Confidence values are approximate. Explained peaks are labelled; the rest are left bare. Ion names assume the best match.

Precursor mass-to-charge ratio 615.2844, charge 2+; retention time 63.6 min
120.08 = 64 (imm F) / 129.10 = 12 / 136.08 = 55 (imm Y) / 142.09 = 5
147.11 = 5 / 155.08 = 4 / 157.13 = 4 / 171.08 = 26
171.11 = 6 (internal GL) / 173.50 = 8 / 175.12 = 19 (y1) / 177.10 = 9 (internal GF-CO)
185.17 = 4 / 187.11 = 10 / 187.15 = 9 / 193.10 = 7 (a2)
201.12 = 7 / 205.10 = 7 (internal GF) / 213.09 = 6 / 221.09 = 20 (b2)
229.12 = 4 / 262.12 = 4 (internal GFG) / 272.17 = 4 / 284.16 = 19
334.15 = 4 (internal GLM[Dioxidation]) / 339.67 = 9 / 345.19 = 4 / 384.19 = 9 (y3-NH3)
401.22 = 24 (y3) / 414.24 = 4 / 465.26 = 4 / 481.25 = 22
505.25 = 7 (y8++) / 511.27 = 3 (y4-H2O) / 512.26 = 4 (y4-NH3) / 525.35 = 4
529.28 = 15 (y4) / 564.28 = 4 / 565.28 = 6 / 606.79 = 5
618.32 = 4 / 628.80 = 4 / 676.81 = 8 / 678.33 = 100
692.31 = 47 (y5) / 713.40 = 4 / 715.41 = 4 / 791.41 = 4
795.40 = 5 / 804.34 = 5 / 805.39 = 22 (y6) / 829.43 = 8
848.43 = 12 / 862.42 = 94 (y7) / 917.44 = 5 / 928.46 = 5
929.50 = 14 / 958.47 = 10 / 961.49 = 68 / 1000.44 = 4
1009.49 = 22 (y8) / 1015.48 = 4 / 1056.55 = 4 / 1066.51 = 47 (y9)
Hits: {"YGFGLM[Dioxidation]QPER": "very likely"}
Mods: dioxidation on M6 | Mass error: -0.3 ppm | Bond coverage: 8 of 9 | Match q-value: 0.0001 | Neutral mass: 1228.554 Da

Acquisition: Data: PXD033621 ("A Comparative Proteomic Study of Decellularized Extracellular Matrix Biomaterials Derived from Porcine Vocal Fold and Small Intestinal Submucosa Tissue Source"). The specimen is from Sus scrofa. Recorded for this sample: material: small intestinal submucosa; treatment: decellularized (commercial). Digestion of the proteins employed trypsin. These spectra were measured on Orbitrap Fusion.